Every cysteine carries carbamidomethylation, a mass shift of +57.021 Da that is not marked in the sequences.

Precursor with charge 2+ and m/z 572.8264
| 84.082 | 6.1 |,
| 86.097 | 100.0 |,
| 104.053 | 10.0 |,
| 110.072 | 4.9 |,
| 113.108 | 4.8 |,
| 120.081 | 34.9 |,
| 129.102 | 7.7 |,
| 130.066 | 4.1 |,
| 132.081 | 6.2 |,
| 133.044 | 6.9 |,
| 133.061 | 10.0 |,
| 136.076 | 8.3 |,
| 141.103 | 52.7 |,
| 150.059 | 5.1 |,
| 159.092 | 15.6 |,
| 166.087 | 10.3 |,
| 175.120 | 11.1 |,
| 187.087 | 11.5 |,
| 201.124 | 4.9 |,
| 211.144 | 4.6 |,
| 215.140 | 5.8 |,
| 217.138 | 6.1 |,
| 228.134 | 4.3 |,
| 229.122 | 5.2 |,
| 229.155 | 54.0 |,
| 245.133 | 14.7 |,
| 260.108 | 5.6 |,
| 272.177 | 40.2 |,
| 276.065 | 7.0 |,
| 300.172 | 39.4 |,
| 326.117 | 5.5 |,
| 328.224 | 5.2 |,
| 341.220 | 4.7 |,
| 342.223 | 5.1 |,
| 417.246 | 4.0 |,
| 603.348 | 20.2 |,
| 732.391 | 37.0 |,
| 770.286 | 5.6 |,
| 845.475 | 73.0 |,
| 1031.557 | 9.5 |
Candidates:
* IWIESVIER, probability 0.99
Theoretical neutral mass: 1143.6288 Da; Intensity explained: 52%; Source protein: MHD domain-containing protein (NEMVEDRAFT_v1g162648, A7RTW3); Location: 277-285; Species: Nematostella vectensis; Termini: one end was not made by the enzyme
Fragment annotation: 86.10 [imm. L/I], 159.09 [imm. W], 175.12 [y1], 272.18 [a2], 300.17 [b2], 417.25 [y3], 603.35 [y5], 732.39 [y6], 845.48 [y7], 1031.56 [y8]

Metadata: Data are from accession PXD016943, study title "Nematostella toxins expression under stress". Sampled organism(s): Nematostella vectensis. Sample conditions: material: whole polyps (3 females pooled); strain: North Carolina population; treatment: control (20 °C, normal conditions). Peptides were produced with trypsin as the protease. MS2 spectra: HCD, acquired on Q Exactive.